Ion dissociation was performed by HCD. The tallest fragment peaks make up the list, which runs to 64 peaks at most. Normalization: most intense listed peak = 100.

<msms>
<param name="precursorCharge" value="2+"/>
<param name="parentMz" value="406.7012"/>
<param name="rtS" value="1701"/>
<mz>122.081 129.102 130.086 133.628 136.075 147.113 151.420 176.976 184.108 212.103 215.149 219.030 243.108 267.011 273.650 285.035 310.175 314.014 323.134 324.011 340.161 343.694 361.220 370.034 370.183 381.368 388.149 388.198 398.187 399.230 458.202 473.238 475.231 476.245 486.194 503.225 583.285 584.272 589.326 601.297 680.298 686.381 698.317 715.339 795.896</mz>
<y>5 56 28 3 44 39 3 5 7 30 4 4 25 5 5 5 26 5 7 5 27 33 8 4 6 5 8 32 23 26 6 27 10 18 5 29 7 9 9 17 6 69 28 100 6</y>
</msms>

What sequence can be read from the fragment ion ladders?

The precursor ion (m/z 406.7012, charge 2+) has a neutral mass of 811.388 Da.

From the C-terminus, the y series, with water plus one proton (19.018) as its origin:
y1 147.113: +128.095 = K
y2 310.175: +163.062 = Y
y3 473.238: +163.063 = Y
y4 601.297: +128.059 = Q
y5 715.339: +114.042 = N
Whole peptide (MH+) minus the last y ion: 97.06 = P

The b-ion series, read from the N-terminus, with a start of 1.007 (one proton):
b2 212.103: +211.096 = a gap that may be N + P (this step gives no order)
b3 340.161: +128.058 = Q
b4 503.225: +163.064 = Y
Delta mass, final b ion to full peptide (MH+ minus water): 291.16 = a gap that may be K + Y (this step gives no order)

Matched to PNQYYK, 811.386 Da calc.

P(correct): 0.99
Peak identities: y5 (715.34), y1-H2O (129.10), Imm-Y (136.08), y1 (147.11), b2 (212.10), b4 (503.23), y1-NH3 (130.09), y5-NH3 (698.32), b3 (340.16), y3 (473.24), y2 (310.18), NQ internal (243.11), p-NH3(2+) (398.19), y4 (601.30), a4 (475.23), y4-NH3 (584.27), a2 (184.11), b3-NH3 (323.13), y4-H2O (583.29), b4-NH3 (486.19)